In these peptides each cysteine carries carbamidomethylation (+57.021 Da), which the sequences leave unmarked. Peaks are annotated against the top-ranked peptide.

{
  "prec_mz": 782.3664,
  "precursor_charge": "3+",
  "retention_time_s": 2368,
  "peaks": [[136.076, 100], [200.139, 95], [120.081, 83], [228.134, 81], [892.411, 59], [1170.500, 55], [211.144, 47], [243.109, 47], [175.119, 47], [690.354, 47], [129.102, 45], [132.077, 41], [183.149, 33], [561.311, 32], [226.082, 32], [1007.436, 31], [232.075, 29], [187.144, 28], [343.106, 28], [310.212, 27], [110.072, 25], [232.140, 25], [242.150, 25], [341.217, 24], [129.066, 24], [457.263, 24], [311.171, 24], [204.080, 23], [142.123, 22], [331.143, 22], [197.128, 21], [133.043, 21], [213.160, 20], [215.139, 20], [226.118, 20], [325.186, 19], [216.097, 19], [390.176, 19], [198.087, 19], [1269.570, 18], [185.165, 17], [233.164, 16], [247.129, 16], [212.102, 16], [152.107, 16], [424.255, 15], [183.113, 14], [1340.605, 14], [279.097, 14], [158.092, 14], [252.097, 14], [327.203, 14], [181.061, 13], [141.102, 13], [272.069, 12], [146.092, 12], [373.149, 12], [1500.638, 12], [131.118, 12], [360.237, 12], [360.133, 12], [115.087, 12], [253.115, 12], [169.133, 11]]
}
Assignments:
175.12 y(1)+
232.14 y(2)+
360.24 y(3)+
561.31 y(5)+
690.35 y(6)+
892.41 y(8)+
1007.44 y(9)+
1170.50 y(10)+
1269.57 y(11)+
1340.61 y(12)+
1500.64 y(13)+
215.14 b(2)+
158.09 y(1)-NH3+
197.13 b(2)-H2O+
311.17 b(3)-H2O+
187.14 a(2)+
331.14 int CAV
360.13 int QCA
390.18 int NQF
120.08 immonium F
133.04 immonium C(cam)
136.08 immonium Y
Hits:
1. LTNQFLQCAVYDSDESNKGR [0.99]
PTMs: only the fixed ones; Chemical formula: C98H153N29O36S; Calculated monoisotopic mass: 2344.0754 Da; Precursor mass error: +0.9 ppm; Share of listed intensity explained: 41%; Precursor neutral mass: 2344.077 Da

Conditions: Digestion: trypsin. Fragmented using HCD.